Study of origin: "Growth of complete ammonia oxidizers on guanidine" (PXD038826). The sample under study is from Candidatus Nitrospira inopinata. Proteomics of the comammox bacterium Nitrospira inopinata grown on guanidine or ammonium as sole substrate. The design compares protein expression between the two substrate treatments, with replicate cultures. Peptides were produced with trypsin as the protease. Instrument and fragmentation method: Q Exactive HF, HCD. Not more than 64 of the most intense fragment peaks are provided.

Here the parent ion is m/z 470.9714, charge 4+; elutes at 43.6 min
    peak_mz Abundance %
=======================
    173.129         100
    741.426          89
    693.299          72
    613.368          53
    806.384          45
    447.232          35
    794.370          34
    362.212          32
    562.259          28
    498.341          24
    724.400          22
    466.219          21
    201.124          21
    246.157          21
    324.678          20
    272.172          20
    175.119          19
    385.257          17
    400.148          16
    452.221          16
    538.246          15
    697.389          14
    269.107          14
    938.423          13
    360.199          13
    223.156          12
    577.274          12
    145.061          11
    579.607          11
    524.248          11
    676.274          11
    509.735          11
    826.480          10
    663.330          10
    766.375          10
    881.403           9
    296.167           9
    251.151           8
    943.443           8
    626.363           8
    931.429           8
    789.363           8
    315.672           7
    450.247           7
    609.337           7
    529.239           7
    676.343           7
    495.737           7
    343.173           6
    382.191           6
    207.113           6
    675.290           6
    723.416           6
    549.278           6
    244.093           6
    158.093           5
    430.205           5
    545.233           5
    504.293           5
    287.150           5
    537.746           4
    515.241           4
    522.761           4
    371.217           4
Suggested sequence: GSFREVMMHIMDSNAR (prob. 0.99)
Formula: C77H125N25O24S3 | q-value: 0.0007 | From protein: Plastocyanin-like domain-containing protein (NITINOP_0723, A0A0S4KVS0) | Location: 968-983 | Measured neutral mass: 1879.856 Da
Fragment matches: 145.061 b(2), 158.093 y(1)-NH3, 175.119 y(1), 246.157 y(2), 343.173 y(3)-NH3, 360.199 y(3), 382.191 internal MHI, 400.148 internal MMH, 430.205 y(4)-NH3, 447.232 y(4), 529.239 b(9)-H2O++, 537.746 y(9)++, 538.246 b(9)++, 545.233 y(5)-NH3, 549.278 a(5), 562.259 y(5), 577.274 b(5), 579.607 y(14)+++, 675.290 y(6)-H2O, 676.274 y(6)-NH3, 676.343 b(6), 693.299 y(6), 806.384 y(7), 938.423 b(8), 943.443 y(8)